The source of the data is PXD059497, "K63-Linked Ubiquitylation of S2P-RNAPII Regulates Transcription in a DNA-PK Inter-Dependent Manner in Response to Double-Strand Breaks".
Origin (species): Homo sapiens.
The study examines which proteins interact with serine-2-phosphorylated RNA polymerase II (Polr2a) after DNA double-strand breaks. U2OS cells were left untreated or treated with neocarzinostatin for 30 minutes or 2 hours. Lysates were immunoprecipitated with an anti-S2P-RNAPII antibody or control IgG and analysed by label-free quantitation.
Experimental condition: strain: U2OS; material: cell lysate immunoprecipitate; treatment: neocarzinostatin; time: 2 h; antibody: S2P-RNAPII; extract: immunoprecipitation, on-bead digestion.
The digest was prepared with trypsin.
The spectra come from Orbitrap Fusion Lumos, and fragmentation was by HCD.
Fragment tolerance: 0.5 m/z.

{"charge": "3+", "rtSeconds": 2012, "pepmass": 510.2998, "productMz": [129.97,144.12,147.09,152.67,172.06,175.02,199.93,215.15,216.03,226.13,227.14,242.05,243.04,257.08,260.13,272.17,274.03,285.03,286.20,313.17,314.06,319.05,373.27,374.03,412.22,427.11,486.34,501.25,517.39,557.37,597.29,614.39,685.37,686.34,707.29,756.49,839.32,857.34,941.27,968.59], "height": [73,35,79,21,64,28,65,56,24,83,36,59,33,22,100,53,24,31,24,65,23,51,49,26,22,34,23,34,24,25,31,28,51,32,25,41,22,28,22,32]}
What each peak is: y1 147.09; y2 260.13; y3 373.27; y4 486.34; y5 614.39; y6 685.37; y7 756.49; y10++ 557.37; b2 172.06; b3 319.05; a2 144.12
First choice: NGFPKQTAAQLILK
Estimated confidence: 99%
Calculated mass: 1527.8773 Da; Precursor mass error: +0.2 ppm; Backbone bonds with an ion: 10 of 13; From protein: Core histone macro-H2A.1 (MACROH2A1, O75367); Residues: 316-329; Observed mass: 1527.878 Da